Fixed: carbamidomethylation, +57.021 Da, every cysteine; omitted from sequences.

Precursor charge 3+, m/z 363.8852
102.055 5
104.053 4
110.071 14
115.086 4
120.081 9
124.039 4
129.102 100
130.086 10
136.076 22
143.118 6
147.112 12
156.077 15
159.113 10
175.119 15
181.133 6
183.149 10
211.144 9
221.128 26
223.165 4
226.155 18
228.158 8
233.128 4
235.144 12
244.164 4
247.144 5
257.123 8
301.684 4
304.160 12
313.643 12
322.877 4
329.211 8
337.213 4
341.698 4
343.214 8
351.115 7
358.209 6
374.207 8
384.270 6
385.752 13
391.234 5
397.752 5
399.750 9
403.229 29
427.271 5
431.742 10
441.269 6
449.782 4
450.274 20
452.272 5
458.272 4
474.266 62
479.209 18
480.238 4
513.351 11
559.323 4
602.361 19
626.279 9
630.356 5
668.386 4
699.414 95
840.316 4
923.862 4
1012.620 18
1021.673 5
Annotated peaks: 175.12: y1 +R, 304.16: y2 +E, 403.23: y3 +V, 474.27: y4 +A, 602.36: y5 +K, 301.68: y5++, 699.41: y6 +P, 431.74: y7++ +Y, 391.23: b3 +KVY, 458.27: b8++, 341.70: y6-NH3++, 211.14: b2-NH3, 374.21: b3-NH3, 358.21: parent-NH3+++, 102.06: Imm-E, 136.08: Imm-Y
Candidate: KVYPKAVER
Confidence in the match: firm
Chemical formula: C50H84N14O13; Monoisotopic mass: 1088.6342 Da; Precursor mass error: -0.4 ppm; Matched intensity: 39%; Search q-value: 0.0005; Species: Homo sapiens; Neutral mass: 1088.634 Da; Residues whose order the peaks leave open: K1-V2

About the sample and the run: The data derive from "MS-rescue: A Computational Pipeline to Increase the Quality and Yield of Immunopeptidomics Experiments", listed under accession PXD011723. In terms of species, the sample is from Homo sapiens. Experimental condition: strain: Jurkat; material: cells; health: T-cell acute lymphoblastic leukemia; treatment: lysis with Triton X-100; dose: 0.113% (w/v); detergent concentration: high relative to critical micelle concentration; extract: HLA class I immunoprecipitation (W6/32); fraction: pooled odd fractions. No protease was added before measurement. The experiment used Orbitrap Fusion Lumos as its mass spectrometer.